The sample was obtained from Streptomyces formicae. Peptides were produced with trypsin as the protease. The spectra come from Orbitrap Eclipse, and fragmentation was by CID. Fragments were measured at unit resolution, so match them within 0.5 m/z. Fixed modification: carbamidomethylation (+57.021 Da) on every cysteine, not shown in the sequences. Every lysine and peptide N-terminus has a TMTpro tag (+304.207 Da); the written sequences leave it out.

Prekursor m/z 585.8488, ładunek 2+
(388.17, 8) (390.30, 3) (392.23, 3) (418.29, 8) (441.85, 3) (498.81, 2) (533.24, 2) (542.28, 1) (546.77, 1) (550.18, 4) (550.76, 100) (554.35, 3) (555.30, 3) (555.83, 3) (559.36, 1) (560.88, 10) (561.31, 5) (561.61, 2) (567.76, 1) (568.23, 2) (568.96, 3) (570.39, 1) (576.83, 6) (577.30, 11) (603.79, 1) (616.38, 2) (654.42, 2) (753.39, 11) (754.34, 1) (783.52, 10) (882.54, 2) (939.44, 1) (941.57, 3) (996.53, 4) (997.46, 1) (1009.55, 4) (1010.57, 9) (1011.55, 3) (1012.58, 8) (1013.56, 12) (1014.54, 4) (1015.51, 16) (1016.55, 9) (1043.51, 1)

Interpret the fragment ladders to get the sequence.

Precursor at m/z 585.8488 and 2+, hence neutral mass 1169.683 Da.

Start at 1.007 (a proton) and follow the b series from the N-terminus:
b1 418.29: +417.28 = L/I with the terminal +304.21
b2 555.30: +137.01 = H
b3 654.42: +99.12 = V
b4 783.52: +129.10 = E
b5 882.54: +99.02 = V
b6 996.53: +113.99 = N
Remaining mass between the last b ion and MH+ - H2O: 156.15 = R

Spectrum assigned to IHVEVNR (calc. 1169.684 Da). Telling L from I takes more than these masses.

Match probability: 98%
What each peak is: 388.17 y3+, 390.30 a1+, 392.23 b4++, 418.29 b1+, 498.81 b6++, 555.30 b2+, 576.83 precursor-H2O++, 654.42 b3+, 753.39 y6+, 754.34 y6+ iso1, 783.52 b4+, 882.54 b5+, 996.53 b6+, 997.46 b6+ iso1